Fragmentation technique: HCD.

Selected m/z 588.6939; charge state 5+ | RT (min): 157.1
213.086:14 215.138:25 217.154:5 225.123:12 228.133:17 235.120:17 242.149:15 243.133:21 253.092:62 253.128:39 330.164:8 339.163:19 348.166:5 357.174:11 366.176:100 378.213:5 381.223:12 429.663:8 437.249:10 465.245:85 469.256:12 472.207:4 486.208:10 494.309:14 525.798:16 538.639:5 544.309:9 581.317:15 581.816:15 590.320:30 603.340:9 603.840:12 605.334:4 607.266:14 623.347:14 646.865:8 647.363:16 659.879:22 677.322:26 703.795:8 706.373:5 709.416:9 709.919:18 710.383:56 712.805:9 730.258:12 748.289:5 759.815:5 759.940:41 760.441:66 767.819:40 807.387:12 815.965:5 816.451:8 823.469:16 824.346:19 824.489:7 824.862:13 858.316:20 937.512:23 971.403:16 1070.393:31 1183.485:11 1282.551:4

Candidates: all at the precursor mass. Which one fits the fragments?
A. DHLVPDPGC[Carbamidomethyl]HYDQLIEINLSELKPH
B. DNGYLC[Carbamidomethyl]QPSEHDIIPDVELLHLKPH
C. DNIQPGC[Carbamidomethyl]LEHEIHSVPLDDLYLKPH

A, that is, DHLVPDPGC[Carbamidomethyl]HYDQLIEINLSELKPH. How many b and y ions match? 18 for A, 3 for B and 4 for C.

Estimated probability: 99%
Explained peaks:
| m/z | ion |
|---|---|
| 213.09 | internal-PD |
| 215.14 | internal-IE-CO |
| 225.12 | internal-IE-H2O |
| 228.13 | internal-IN |
| 235.12 | y2-H2O |
| 242.15 | internal-QL |
| 243.13 | internal-IE |
| 253.09 | b2 |
| 253.13 | y2 |
| 330.16 | b6-H2O++ |
| 339.16 | b6++ |
| 348.17 | b3-H2O |
| 357.17 | internal-DQL |
| 366.18 | b3 |
| 381.22 | y3 |
| 437.25 | a4 |
| 465.25 | b4 |
| 469.26 | y8++ |
| 494.31 | y4 |
| 525.80 | y9++ |
| 581.32 | y10-H2O++ |
| 581.82 | y10-NH3++ |
| 590.32 | y10++ |
| 605.33 | y5-H2O |
| 623.35 | y5 |
| 646.87 | y11++ |
| 677.32 | b6 |
| 703.80 | b12++ |
| 710.38 | y6 |
| 730.26 | internal-PGC[Carbamidomethyl]HYD |
| 767.82 | b13++ |
| 823.47 | y7 |
| 937.51 | y8 |